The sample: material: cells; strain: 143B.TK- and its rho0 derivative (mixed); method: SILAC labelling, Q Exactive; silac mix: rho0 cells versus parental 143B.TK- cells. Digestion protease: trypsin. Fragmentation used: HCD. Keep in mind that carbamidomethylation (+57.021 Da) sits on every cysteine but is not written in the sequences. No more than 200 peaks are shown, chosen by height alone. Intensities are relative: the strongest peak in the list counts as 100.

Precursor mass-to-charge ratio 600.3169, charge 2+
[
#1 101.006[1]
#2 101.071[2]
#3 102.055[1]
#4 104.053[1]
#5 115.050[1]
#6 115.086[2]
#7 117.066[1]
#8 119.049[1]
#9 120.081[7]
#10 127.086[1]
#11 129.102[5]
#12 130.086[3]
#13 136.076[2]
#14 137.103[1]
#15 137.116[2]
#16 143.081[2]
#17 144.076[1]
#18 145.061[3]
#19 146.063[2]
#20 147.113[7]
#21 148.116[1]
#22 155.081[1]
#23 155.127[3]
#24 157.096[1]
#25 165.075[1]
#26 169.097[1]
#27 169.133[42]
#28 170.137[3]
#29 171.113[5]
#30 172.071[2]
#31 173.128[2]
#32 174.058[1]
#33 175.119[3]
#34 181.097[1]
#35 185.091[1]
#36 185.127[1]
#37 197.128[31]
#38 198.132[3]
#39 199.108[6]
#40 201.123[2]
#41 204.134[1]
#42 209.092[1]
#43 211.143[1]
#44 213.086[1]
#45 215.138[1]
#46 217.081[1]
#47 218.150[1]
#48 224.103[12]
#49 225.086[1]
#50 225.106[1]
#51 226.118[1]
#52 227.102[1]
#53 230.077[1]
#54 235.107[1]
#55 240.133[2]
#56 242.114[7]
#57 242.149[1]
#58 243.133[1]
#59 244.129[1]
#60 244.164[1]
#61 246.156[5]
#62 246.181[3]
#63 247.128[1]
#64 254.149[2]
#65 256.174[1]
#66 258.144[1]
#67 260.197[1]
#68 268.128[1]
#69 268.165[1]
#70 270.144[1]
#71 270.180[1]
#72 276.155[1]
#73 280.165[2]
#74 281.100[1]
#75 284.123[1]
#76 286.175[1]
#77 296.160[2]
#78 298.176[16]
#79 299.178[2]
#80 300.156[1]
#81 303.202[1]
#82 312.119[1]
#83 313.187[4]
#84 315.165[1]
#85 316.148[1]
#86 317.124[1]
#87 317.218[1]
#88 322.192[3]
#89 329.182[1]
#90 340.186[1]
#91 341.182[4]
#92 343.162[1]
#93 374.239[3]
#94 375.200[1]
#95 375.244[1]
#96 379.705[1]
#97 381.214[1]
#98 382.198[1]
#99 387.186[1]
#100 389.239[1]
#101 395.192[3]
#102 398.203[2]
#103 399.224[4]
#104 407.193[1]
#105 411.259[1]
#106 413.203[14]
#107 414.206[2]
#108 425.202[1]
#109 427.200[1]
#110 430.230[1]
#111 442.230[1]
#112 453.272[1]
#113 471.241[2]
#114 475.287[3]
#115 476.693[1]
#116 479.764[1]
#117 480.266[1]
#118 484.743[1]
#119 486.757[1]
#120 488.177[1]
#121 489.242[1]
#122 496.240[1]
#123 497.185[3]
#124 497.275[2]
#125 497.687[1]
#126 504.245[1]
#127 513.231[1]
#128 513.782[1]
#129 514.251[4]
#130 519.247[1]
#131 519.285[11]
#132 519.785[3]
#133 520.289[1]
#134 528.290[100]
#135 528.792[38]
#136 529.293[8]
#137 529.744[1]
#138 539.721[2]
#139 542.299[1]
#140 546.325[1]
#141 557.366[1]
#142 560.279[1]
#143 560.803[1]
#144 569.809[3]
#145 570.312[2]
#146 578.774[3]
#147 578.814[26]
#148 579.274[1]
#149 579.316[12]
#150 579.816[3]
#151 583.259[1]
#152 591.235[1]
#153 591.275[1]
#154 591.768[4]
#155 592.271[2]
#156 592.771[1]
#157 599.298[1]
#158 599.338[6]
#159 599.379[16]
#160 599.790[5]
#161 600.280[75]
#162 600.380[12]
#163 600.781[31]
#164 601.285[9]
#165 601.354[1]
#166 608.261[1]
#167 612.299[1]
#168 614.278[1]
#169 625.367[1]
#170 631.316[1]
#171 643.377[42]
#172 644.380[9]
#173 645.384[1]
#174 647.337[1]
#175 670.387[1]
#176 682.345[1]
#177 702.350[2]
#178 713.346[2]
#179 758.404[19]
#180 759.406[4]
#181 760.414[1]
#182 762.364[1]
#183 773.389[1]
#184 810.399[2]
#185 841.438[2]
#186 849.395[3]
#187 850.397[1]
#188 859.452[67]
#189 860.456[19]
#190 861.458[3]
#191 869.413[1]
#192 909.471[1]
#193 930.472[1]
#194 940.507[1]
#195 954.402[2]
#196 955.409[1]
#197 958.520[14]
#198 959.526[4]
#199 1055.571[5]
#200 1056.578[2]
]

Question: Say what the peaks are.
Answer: 117.066 (a1), 129.102 (y1-H2O), 130.086 (y1-NH3), 145.061 (b1), 147.113 (y1), 148.116 (y1 13C), 169.097 (int PA), 169.133 (int PV-CO), 170.137 (int PV-CO 13C), 171.113 (int AV), 173.128 (int VT-CO), 185.091 (int DP-CO), 197.128 (int PV), 198.132 (int PV 13C), 201.123 (int VT), 213.086 (int DP), 217.081 (int TD), 224.103 (b2-H2O), 225.106 (b2-H2O 13C), 242.114 (b2), 246.181 (y2), 270.144 (int PAT), 280.165 (int PVT-H2O), 284.123 (int DPA), 298.176 (int PVT), 299.178 (int PVT 13C), 313.187 (a3), 316.148 (int VTD), 317.218 (y3), 322.192 (y7 2+), 329.182 (int TGAV), 341.182 (b3), 374.239 (y4), 375.244 (y4 13C), 379.705 (y8 2+), 398.203 (int PATGA), 413.203 (int PVTD), 414.206 (int PVTD 13C), 430.230 (y9 2+), 442.230 (b4), 475.287 (y5), 479.764 (y10 2+), 480.266 (y10 2+ 13C), 497.275 (int PATGAV), 519.285 (y11-H2O 2+), 519.785 (y11-H2O 2+ 13C), 520.289 (y11-H2O 2+ 13C2), 528.290 (y11 2+), 528.792 (y11 2+ 13C), 529.293 (y11 2+ 13C2), 546.325 (y6), 625.367 (y7-H2O), 643.377 (y7), 644.380 (y7 13C), 645.384 (y7 13C2), 758.404 (y8), 759.406 (y8 13C), 760.414 (y8 13C2), 841.438 (y9-H2O), 859.452 (y9), 860.456 (y9 13C), 861.458 (y9 13C2), 940.507 (y10-H2O), 958.520 (y10), 959.526 (y10 13C), 1055.571 (y11), 1056.578 (y11 13C)

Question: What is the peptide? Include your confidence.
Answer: (carb)-TPVTDPATGAVK - high, 99%

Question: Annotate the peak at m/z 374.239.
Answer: The ion observed at m/z 374.239 is y4. It represents the last 4 residues (GAVK), charge 1+.

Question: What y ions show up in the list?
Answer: y1, y2, y3, y4, y5, y6, y7, y8, y9, y10 and y11.